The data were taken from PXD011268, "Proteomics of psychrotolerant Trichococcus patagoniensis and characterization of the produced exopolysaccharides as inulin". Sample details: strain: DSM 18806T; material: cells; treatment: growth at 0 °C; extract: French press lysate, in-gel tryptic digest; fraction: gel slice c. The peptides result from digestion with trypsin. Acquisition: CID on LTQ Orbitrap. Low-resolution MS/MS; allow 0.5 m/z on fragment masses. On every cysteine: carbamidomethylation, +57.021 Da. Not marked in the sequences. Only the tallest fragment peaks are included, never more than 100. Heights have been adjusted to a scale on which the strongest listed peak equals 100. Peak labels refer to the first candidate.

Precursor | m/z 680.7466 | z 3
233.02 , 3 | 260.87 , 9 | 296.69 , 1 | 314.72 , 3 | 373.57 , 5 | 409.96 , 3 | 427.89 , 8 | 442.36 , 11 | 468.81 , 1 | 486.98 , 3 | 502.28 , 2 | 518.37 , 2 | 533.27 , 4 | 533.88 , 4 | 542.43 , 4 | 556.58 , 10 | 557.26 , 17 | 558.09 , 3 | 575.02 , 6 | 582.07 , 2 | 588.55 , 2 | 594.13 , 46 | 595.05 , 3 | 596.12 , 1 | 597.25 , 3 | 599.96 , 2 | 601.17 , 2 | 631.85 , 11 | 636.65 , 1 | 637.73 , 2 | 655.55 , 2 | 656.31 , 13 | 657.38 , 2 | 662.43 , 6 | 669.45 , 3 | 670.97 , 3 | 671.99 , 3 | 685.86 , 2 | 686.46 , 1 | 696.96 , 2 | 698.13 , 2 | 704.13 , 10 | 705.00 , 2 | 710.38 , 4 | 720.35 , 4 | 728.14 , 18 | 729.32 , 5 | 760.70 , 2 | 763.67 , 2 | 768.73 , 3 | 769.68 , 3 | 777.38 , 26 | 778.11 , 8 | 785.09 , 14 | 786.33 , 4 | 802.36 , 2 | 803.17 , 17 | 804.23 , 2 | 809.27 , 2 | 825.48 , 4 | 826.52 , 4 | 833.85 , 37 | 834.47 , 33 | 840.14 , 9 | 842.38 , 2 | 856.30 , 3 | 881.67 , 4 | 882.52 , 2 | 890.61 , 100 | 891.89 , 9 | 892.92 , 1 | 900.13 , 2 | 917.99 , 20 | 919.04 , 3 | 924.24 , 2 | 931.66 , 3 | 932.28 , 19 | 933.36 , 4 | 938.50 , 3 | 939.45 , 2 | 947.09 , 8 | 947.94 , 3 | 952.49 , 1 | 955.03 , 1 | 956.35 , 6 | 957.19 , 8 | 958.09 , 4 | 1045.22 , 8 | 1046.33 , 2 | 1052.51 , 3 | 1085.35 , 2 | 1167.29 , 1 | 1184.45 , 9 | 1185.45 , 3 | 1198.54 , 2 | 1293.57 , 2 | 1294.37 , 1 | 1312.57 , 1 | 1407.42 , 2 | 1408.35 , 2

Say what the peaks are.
{"y4": 502.28, "y6": 728.14, "y7": 856.30, "y10": 1198.54, "y11^2+": 656.31, "y12^2+": 720.35, "y13^2+": 777.38, "y14^2+": 833.85, "b2": 260.87, "b4": 486.98, "b7": 842.38, "b8": 957.19, "b10": 1184.45, "b13^2+": 769.68, "b14^2+": 834.47, "a2": 233.02, "b14^3+ or y14^3+": 556.58, "y15^3+ or b15^3+": 594.13, "y16^3+ or b16^3+": 631.85, "y15^2+ or b15^2+": 890.61, "b8 isotope": 958.09, "b10 isotope": 1185.45}

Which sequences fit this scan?
FLIINKIDQVKPEELLK
Reliability: 0.99